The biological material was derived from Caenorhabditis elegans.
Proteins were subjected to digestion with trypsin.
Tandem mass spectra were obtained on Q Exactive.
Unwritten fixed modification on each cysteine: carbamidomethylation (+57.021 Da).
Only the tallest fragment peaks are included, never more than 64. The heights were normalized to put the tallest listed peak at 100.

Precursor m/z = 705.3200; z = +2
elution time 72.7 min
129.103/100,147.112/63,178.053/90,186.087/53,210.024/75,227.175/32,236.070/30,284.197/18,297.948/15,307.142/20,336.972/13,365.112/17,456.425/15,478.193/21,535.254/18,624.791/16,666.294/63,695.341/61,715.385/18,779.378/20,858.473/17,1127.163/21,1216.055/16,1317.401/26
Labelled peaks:
147.11: y1
307.14: y2
535.25: y4
666.29: y5
779.38: y6
186.09: b2
129.10: y1-H2O
Interpretation: GQSTEQLMDLCK, probability 99%
Error: -5.1 ppm | Matched intensity: 40% | Measured neutral mass: 1408.625 Da | Residues whose order the peaks leave open: G1-Q2, S3-Q6, D9-L10